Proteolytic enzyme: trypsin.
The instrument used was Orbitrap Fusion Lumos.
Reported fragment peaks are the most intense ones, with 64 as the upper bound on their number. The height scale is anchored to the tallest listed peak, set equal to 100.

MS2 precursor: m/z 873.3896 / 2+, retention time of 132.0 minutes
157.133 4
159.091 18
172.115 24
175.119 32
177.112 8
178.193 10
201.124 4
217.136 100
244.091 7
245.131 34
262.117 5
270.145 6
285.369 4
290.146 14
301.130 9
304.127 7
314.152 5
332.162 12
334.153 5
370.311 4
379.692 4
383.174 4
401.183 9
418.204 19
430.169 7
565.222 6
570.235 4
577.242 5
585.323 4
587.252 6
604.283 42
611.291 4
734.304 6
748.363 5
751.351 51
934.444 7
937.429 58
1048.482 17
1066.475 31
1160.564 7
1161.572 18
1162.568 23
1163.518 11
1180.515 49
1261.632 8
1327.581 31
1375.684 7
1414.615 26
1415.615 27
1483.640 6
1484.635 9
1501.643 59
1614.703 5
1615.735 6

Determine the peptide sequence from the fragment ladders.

The neutral mass calculated from the precursor m/z 873.3896 and charge 2+ is 1744.765 Da.

With water plus a proton (19.018) as the starting point, the y ladder from the C-terminus reads:
y1 175.119: +156.101 = R
y2 290.146: +115.027 = D
y3 418.204: +128.058 = Q
y4 604.283: +186.079 = W
y5 751.351: +147.068 = F
y6 937.429: +186.078 = W
y7 1066.475: +129.046 = E
y8 1180.515: +114.040 = N
y9 1327.581: +147.066 = F
y10 1414.615: +87.034 = S
y11 1501.643: +87.028 = S
Remainder from the last y ion to MH+: 244.13 = perhaps F + P, or L/I + M (order unknown)

For the b series, read from the N-terminus and start from a proton (1.007):
b2 245.131: +244.124 = perhaps F + P, or L/I + M (order unknown)
b3 332.162: +87.031 = S

Sequence with mass gaps: [gap 244.124]SSFNEWFWQDR.

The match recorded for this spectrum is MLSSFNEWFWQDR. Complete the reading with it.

The gap of 244.124 is ML, calculated 244.125.
Whole peptide: calculated 1744.767 Da, measured 1744.765.

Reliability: 99%
Fragment annotation: imm. W 159.09, y1 175.12, int(LS) 201.12, a2 217.14, int(NE) 244.09, b2 245.13, int(FN) 262.12, y2 290.15, b3-H2O 314.15, b3 332.16, int(WF) 334.15, b4-H2O 401.18, y3 418.20, int(NEW) 430.17, int(FNEW) 577.24, y4-NH3 587.25, y4 604.28, y5 751.35, y6 937.43, y7 1066.48, y8 1180.52, y9 1327.58, y10 1414.62, y10 isotope 1415.62, y11-H2O 1483.64, y11-H2O isotope 1484.64, y11 1501.64